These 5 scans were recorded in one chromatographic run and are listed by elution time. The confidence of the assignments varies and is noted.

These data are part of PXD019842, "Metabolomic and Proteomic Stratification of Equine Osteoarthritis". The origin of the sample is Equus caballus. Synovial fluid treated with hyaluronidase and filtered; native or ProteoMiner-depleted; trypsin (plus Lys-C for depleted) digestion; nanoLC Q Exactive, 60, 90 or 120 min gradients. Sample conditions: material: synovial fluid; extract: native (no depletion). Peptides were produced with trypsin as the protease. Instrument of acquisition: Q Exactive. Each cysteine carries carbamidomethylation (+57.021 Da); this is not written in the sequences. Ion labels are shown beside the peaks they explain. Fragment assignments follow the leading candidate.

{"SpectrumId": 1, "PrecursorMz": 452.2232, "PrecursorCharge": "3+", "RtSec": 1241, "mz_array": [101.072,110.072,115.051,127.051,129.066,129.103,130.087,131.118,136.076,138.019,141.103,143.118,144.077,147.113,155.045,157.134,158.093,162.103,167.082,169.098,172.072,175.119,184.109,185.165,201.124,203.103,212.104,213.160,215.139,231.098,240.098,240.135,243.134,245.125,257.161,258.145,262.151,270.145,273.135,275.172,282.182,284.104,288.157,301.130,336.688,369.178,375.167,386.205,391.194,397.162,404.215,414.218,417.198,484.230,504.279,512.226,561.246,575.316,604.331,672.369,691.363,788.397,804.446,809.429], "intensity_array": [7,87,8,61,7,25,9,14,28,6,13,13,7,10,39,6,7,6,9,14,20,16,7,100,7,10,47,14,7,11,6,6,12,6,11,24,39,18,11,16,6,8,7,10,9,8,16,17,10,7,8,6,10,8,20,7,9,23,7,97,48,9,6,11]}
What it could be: unassigned

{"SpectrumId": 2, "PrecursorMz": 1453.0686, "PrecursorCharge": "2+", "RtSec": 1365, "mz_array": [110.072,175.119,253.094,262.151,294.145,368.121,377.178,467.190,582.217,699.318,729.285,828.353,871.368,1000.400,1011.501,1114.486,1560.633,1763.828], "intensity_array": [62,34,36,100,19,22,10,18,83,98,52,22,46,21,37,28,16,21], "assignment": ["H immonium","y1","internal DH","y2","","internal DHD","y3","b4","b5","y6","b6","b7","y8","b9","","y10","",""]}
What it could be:
1) DVDHDFVGDACDSDQDKDGDGHQDSR [90%]
Molecular formula: C113H165N37O52S; Intensity explained: 87%; Order taken from the database: D1-H4, G8-D9, A10-D16, K17-D18, G19-D20, G21-Q23

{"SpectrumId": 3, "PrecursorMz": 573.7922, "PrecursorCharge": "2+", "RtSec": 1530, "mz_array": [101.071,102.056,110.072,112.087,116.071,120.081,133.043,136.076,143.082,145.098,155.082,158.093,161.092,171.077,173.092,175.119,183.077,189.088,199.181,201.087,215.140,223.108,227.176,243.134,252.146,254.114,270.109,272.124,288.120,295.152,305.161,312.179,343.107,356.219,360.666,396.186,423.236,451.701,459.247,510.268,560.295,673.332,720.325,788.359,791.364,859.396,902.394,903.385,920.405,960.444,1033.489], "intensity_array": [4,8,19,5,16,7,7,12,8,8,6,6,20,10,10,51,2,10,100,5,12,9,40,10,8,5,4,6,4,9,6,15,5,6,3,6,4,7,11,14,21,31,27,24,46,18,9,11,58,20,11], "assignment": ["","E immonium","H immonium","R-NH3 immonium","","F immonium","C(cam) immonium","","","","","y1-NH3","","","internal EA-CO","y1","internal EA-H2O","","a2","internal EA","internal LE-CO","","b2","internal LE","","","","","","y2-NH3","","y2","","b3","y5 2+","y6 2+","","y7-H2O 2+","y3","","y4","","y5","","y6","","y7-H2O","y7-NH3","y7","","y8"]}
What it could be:
1) LLEACTFHR [99%]
Molecular formula: C50H79N15O14S; Intensity explained: 67%; Order taken from the database: none
Apparently also in the isolation window: TSTADYSTFR (2+), giving b2 189.09, y3 423.24, y4 510.27, y5 673.33, y6 788.36, y7 859.40, y8 960.44

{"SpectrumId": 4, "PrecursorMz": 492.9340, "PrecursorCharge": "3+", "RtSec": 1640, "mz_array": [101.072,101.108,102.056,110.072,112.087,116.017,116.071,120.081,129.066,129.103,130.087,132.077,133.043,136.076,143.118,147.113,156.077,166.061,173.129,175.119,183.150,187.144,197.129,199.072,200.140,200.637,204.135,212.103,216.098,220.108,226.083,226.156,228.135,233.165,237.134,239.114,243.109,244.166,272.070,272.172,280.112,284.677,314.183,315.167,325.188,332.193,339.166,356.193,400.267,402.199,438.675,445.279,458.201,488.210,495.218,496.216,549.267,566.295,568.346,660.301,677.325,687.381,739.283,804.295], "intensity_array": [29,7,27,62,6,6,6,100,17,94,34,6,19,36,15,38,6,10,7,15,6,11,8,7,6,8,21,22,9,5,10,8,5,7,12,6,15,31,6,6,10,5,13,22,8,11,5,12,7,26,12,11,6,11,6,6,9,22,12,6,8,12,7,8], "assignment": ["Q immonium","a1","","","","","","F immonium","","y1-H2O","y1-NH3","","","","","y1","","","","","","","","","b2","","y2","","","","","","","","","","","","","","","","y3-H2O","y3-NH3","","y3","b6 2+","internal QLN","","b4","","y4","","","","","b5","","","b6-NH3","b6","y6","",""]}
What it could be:
1) KASDFQLNQLQGK [99%]
Molecular formula: C64H105N19O21; Intensity explained: 46%; Order taken from the database: K1-A2, S3-D4, N8-Q9

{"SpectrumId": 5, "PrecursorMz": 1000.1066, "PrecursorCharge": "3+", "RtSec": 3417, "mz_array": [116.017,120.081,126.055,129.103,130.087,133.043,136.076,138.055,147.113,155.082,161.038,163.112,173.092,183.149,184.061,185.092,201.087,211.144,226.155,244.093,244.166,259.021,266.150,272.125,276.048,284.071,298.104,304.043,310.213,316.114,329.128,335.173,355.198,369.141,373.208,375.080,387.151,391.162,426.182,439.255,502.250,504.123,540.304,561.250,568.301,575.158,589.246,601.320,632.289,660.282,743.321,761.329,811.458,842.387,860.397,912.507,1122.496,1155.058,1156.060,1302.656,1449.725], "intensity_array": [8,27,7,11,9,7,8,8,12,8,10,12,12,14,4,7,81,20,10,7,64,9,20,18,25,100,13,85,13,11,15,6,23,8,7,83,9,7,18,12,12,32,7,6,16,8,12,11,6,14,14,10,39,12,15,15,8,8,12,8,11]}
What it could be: unidentified